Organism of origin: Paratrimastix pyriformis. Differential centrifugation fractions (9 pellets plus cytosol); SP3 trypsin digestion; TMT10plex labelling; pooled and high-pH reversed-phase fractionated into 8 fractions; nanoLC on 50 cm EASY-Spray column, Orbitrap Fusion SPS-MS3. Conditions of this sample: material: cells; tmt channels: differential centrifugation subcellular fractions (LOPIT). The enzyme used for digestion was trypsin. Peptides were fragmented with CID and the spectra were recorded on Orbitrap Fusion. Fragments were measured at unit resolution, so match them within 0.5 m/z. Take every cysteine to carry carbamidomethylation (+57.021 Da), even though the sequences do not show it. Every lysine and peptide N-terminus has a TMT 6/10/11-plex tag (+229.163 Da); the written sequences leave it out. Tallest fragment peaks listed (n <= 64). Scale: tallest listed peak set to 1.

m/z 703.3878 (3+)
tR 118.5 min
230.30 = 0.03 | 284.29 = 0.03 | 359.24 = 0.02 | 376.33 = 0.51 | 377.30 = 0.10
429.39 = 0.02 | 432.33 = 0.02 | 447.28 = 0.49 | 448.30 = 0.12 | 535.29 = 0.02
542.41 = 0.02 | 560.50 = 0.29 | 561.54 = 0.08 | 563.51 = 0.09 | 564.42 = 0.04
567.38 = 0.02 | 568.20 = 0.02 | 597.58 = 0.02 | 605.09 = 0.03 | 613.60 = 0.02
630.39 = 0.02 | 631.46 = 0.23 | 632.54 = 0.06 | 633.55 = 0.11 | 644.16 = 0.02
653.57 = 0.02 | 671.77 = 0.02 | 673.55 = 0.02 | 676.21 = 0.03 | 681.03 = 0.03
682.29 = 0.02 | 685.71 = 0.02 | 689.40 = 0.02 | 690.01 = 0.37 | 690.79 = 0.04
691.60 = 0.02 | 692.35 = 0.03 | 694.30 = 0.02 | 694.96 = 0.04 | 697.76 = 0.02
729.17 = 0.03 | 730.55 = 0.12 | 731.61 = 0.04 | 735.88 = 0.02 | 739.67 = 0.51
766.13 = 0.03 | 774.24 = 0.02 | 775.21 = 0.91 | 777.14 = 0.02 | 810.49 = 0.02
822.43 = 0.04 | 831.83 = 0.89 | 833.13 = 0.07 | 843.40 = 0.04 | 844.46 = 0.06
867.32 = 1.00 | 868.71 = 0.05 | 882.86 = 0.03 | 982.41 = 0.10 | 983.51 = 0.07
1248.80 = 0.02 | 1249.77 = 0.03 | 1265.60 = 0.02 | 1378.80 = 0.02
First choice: SFASEACPEGIVAIAK (99%)
Calculated monoisotopic mass: 2107.1389 Da | Error: +1.3 ppm | Backbone bonds with an ion: 10 of 15 | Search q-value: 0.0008 | Protein: Pre-mRNA-splicing factor RSE1 (PAPYR_6125, A0ABQ8UH97) | Residues: 778-793 | Taxon: Paratrimastix pyriformis | Residues the ladder does not order: S1-A3, S4-A6, P8-E9
Fragment annotation: {"359.24": "y1-NH3", "376.33": "y1", "377.30": "y1 iso1", "447.28": "y2", "448.30": "y2 iso1", "535.29": "b3", "542.41": "y3-H2O", "560.50": "y3", "561.54": "y3 iso1", "605.09": "b9++", "631.46": "y4", "632.54": "y4 iso1", "633.55": "b10++", "681.03": "b11-H2O++", "690.01": "b11++", "730.55": "y5", "731.61": "y5 iso1", "739.67": "b12++", "766.13": "b13-H2O++", "775.21": "b13++", "822.43": "b6", "831.83": "b14++", "867.32": "b15++", "982.41": "b7", "983.51": "b7 iso1", "1265.60": "b10"}